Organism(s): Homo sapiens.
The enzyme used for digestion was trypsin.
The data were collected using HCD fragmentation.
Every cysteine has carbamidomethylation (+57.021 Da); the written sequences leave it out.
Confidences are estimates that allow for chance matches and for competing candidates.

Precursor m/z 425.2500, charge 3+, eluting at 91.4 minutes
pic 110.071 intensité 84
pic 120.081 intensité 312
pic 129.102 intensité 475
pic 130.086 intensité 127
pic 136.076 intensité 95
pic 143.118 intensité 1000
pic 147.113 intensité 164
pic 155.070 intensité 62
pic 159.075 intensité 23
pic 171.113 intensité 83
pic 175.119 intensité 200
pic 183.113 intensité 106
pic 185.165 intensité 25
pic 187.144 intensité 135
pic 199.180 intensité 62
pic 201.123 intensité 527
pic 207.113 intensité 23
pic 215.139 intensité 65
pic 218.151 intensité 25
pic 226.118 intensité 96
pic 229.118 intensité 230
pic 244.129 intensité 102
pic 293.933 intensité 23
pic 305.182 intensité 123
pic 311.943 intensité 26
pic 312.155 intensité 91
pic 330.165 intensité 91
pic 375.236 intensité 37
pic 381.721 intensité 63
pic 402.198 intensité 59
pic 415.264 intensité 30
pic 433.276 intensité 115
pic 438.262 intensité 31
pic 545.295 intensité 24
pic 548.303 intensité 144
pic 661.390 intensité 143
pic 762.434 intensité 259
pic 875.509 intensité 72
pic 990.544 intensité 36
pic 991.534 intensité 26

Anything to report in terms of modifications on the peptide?
None to report.

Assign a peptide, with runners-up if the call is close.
{"GLIDLTLDKSAK": "99%"}

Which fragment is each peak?
129.102,y1-H2O
130.086,y1-NH3
143.118,a2
147.113,y1
159.075,int. SA
171.113,b2
187.144,int. LT-CO
201.123,y2-NH3
215.139,int. LT
218.151,y2
229.118,int. ID
244.129,int. DK
305.182,y3
312.155,int. DLT-H2O
330.165,int. DLT
381.721,y7^2
402.198,int. DKSA
415.264,y4-H2O
433.276,y4
438.262,y8^2
548.303,y5
661.390,y6
762.434,y7
990.544,y9

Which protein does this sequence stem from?
Interferon-related developmental regulator 1 (IFRD1, O00458), residues 86 to 97.

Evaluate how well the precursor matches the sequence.
theoretical_mz=425.2502; error=-0.6 ppm.